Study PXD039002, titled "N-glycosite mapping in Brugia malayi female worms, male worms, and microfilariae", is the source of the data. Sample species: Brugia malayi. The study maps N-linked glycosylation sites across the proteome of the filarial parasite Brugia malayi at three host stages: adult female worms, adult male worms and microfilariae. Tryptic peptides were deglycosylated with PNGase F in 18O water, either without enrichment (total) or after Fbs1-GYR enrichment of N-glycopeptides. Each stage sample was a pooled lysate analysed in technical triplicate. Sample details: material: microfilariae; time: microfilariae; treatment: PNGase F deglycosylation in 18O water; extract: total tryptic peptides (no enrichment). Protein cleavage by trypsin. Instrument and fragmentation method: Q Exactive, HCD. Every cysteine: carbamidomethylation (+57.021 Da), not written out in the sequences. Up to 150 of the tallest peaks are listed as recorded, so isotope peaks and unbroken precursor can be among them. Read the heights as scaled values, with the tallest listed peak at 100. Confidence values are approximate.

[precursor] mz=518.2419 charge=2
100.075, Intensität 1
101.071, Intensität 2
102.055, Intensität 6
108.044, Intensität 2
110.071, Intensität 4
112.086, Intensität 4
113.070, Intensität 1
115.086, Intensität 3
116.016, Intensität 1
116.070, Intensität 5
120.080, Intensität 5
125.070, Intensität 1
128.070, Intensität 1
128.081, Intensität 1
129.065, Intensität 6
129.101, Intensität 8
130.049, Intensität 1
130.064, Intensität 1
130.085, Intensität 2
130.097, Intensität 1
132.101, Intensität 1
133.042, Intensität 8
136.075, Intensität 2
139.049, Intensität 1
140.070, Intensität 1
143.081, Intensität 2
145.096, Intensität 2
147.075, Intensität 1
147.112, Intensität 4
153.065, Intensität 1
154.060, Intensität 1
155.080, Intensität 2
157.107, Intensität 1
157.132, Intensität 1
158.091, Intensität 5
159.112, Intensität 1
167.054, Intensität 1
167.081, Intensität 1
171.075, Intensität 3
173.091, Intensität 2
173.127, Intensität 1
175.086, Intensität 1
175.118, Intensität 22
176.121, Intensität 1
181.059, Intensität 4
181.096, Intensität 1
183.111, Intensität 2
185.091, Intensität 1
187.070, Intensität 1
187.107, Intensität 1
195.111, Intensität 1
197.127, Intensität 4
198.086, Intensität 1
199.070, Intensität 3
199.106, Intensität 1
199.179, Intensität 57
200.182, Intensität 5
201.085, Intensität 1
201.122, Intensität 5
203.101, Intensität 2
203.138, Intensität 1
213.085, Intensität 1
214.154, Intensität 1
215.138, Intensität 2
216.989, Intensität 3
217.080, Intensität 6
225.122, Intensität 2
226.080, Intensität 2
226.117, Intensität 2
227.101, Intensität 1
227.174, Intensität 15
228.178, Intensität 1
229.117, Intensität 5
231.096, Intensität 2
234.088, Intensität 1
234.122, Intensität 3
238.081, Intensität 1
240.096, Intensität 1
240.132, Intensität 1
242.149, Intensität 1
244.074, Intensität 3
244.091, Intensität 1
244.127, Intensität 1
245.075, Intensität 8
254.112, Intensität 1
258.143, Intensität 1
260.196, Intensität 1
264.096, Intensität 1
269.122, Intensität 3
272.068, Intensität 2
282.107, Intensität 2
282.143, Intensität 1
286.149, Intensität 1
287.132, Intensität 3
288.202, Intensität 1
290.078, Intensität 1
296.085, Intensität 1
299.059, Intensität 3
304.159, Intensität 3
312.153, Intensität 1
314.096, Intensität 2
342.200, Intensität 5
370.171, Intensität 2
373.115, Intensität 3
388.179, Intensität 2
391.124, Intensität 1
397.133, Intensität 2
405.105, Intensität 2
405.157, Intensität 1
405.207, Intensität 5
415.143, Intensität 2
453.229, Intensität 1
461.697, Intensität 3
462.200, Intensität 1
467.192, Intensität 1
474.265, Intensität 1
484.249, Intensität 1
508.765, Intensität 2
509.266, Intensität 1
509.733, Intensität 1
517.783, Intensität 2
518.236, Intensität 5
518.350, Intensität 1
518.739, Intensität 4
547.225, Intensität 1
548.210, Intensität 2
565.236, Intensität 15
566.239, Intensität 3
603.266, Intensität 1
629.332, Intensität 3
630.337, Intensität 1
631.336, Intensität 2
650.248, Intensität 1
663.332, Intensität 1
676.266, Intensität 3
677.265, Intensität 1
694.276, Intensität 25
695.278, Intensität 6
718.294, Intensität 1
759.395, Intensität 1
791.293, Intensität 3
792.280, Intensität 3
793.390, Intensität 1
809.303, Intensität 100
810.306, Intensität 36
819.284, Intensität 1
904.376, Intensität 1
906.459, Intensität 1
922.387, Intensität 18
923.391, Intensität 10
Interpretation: LLDECTER 99%
Elemental formula: C41H70N12O17S; Calculated mass: 1034.4703 Da; Precursor mass error: -1.0 ppm; Share of listed intensity explained: 71%; Protein: Cytochrome b-c1 complex subunit 6 (Bm6047, A0A0H5SHJ5); Organism: Brugia malayi
Assigned peaks: 102.055 imm(E), 112.086 imm(R-NH3), 133.042 imm(C(cam)), 157.107 y1-H2O, 158.091 y1-NH3, 175.118 y1, 176.121 y1 iso1, 199.179 a2, 200.182 a2 iso1, 201.122 internal LD-CO, 203.101 internal TE-CO, 213.085 internal TE-H2O, 217.080 internal DE-CO, 227.174 b2, 228.178 b2 iso1, 229.117 internal LD, 231.096 internal TE, 245.075 internal DE, 272.068 internal EC-H2O, 286.149 y2-H2O, 287.132 y2-NH3, 290.078 internal EC, 304.159 y2, 342.200 b3, 373.115 internal ECT-H2O, 388.179 y3-NH3, 391.124 internal ECT, 405.105 internal DEC, 405.157 y6++, 405.207 y3, 453.229 b4-H2O, 461.697 y7++, 462.200 y7++ iso1, 518.236 prec++, 518.739 prec++ iso1, 547.225 y4-H2O, 548.210 y4-NH3, 565.236 y4, 566.239 y4 iso1, 676.266 y5-H2O, 677.265 y5-H2O iso1, 694.276 y5, 695.278 y5 iso1, 791.293 y6-H2O, 792.280 y6-NH3, 809.303 y6, 810.306 y6 iso1, 904.376 y7-H2O, 922.387 y7, 923.391 y7 iso1